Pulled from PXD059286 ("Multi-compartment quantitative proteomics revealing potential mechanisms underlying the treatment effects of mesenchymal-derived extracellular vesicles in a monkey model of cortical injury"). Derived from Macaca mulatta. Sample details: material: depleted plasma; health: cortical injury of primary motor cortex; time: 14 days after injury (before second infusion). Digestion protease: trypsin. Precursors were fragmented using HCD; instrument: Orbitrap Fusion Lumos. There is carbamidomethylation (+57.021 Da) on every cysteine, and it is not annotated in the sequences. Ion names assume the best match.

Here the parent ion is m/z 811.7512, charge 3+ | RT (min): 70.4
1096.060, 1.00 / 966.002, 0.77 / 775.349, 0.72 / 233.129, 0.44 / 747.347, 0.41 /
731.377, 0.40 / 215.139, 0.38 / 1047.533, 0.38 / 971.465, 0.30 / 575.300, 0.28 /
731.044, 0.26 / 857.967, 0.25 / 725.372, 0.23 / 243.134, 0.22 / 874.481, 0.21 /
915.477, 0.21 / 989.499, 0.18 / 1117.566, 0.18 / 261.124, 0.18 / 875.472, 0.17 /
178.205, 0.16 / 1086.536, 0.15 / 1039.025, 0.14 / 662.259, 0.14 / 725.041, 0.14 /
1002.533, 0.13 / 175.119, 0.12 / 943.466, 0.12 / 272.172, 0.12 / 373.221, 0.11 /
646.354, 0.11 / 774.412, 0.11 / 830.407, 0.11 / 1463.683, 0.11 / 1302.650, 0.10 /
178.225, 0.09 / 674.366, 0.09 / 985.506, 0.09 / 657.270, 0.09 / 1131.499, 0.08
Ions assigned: {"175.119": "y1", "646.354": "y5", "774.412": "y6", "989.499": "y8", "857.967": "y14^2", "915.477": "y15^2", "966.002": "y16^2", "1047.533": "y17^2", "1096.060": "y18^2", "731.044": "y18^3", "243.134": "b2", "1039.025": "y17-17^2", "215.139": "a2", "233.129": "internal PY-28", "261.124": "internal PY", "731.377": "y18^3+i"}
ID: LEPYTDQLRTQVNTQTEQLR, probability 98%
Modified residues: none
Calculated mass: 2432.2296 Da
Precursor mass error: +0.9 ppm
Explained intensity: 54%
Bonds covered: 9 of 19
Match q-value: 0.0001
Order not fixed by the main ion series: L1-E2, Q7-V12, N13-T14, T16-L19
Probable co-eluting peptide: REECSIPVCGQDQVTVAMTPR, charge 3, m/z 811.72; its peaks: y2 272.172, y3 373.221, y5 575.300, b5 662.259, y6 674.366, y8 874.481, b8 971.465, y10 1117.566, b9 1131.499, y12 1302.650